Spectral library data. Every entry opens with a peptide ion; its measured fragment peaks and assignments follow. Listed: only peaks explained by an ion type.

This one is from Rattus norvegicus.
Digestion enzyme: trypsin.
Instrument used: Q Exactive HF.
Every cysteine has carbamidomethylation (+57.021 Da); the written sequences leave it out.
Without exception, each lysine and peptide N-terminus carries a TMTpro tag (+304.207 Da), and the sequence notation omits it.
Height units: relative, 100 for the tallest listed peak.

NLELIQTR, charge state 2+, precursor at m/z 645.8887
- [112.087,8%] [immonium R-NH3]
- [158.092,17%] [y1-NH3]
- [175.119,63%] [y1]
- [259.140,13%] [y2-NH3]
- [276.167,12%] [y2]
- [305.214,37%] [whole tag]
- [387.199,11%] [y3-NH3]
- [404.225,13%] [y3]
- [419.258,22%] [b1]
- [504.346,6%] [a2]
- [517.314,12%] [y4]
- [532.341,21%] [b2]
- [630.394,57%] [y5]
- [636.884,8%] [precursor-H2O(2+)]
- [637.376,19%] [precursor-NH3(2+)]
- [661.384,88%] [b3]
- [746.476,8%] [a4]
- [759.437,19%] [y6]
- [774.468,100%] [b4]
- [872.520,27%] [y7]
- [887.552,41%] [b5]
- [1015.612,10%] [b6]
Confidence: 0.99

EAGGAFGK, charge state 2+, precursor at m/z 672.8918
- [305.214,7%] [whole tag]
- [406.262,3%] [a1]
- [434.257,18%] [b1]
- [451.320,6%] [y1]
- [477.298,2%] [a2]
- [505.294,7%] [b2]
- [508.341,13%] [y2]
- [562.315,4%] [b3]
- [619.336,6%] [b4]
- [655.410,11%] [y3]
- [662.379,5%] [a5]
- [663.888,2%] [precursor-H2O(2+)]
- [690.374,15%] [b5]
- [726.446,5%] [y4]
- [783.468,5%] [y5]
- [809.447,4%] [a6]
- [837.441,12%] [b6]
- [840.489,11%] [y6]
- [894.462,6%] [b7]
- [911.527,16%] [y7]
- [1344.775,100%] [precursor]
Confidence: 0.99

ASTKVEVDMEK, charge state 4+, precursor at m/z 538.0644
- [305.215,45%] [whole tag]
- [348.256,7%] [a1]
- [376.253,13%] [b1]
- [451.320,85%] [y1]
- [463.284,6%] [b2]
- [562.351,13%] [y2-H2O]
- [580.361,46%] [y2]
- [711.402,14%] [y3]
- [826.429,15%] [y4]
- [968.638,13%] [a4]
- [996.633,100%] [b4]
- [1067.706,12%] [a5]
- [1095.701,44%] [b5]
- [1196.748,8%] [a6]
- [1224.746,52%] [b6]
- [1438.842,34%] [b8]
Confidence: 0.99

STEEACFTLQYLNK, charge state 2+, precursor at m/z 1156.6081
- [120.081,2%] [immonium F]
- [305.214,17%] [whole tag]
- [364.251,2%] [a1]
- [392.246,13%] [b1]
- [451.320,30%] [y1]
- [493.294,7%] [b2]
- [548.336,4%] [y2-NH3]
- [565.363,40%] [y2]
- [594.341,4%] [a3]
- [622.337,17%] [b3]
- [678.447,31%] [y3]
- [723.385,7%] [a4]
- [751.379,35%] [b4]
- [794.421,6%] [a5]
- [822.416,33%] [b5]
- [824.483,2%] [y4-NH3]
- [841.510,38%] [y4]
- [952.543,10%] [y5-NH3]
- [954.453,10%] [a6]
- [969.569,25%] [y5]
- [982.447,33%] [b6]
- [1082.654,16%] [y6]
- [1101.521,8%] [a7]
- [1129.516,23%] [b7]
- [1166.677,2%] [y7-NH3]
- [1183.700,14%] [y7]
- [1202.568,4%] [a8]
- [1212.552,19%] [b8-H2O]
- [1230.564,37%] [b8]
- [1315.661,4%] [a9]
- [1325.638,16%] [b9-H2O]
- [1330.773,8%] [y8]
- [1343.648,20%] [b9]
- [1443.713,4%] [a10]
- [1453.696,3%] [b10-H2O]
- [1471.706,27%] [b10]
- [1490.801,8%] [y9]
- [1561.839,6%] [y10]
- [1606.775,3%] [a11]
- [1634.770,15%] [b11]
- [1690.880,3%] [y11]
- [1747.852,7%] [b12]
- [1861.892,4%] [b13]
- [2312.208,100%] [precursor]
Confidence: 0.99

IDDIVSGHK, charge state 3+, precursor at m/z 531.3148
- [110.071,30%] [immonium H]
- [167.093,3%] [internal-GH-CO]
- [195.088,3%] [internal-GH]
- [282.120,2%] [internal-SGH]
- [305.214,9%] [whole tag]
- [366.720,5%] [y4(2+)]
- [390.304,3%] [a1]
- [418.298,9%] [b1]
- [451.320,40%] [y1]
- [533.326,9%] [b2]
- [588.379,35%] [y2]
- [645.401,22%] [y3]
- [648.352,100%] [b3]
- [732.432,14%] [y4]
- [733.437,28%] [a4]
- [761.436,20%] [b4]
- [831.500,5%] [y5]
- [832.506,6%] [a5]
- [860.505,4%] [b5]
- [947.533,2%] [b6]
Confidence: 0.99